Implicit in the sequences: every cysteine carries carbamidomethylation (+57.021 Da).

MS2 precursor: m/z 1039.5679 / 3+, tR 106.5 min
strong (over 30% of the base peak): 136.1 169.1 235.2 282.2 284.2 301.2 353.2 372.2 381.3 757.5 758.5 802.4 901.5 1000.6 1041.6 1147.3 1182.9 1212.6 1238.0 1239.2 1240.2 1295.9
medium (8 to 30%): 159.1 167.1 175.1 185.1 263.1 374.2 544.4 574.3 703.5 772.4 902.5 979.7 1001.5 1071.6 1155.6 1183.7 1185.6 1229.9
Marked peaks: 175.1: y1, 374.2: y4, 574.3: y6, 703.5: y7, 802.4: y8, 901.5: y9, 1000.6: y10, 1071.6: y11, 1185.6: y12, 1238.0: y25^2+, 263.1: b2, 544.4: b5, 772.4: b15^2+, 235.2: a2, 136.1: imm. Y, 902.5: y9 M+1
Proposed peptide: VYPALVPLTHPLAAVNGAFNAVVVEAEAAGR
Chance of being right: 90%
Elemental formula: C143H226N38O40
Mass error: +0.0 ppm
Explained intensity: 33%
Cleavages seen: 13 of 30
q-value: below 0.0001
Protein: Homoserine dehydrogenase (MSMEG_4957, A0R221)
Protein's organism: Mycolicibacterium smegmatis
Measured neutral mass: 3115.682 Da

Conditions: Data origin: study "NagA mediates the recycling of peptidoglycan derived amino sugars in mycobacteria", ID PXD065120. This one is from Mycolicibacterium smegmatis. Conditions of this sample: material: whole cells; medium: Middlebrook 7H9; time: mid-exponential phase (OD600 0.8); genotype: wild type. Digestion was done with trypsin. Which instrument? Orbitrap Fusion. The fragment scans are low resolution (about ±0.5 m/z).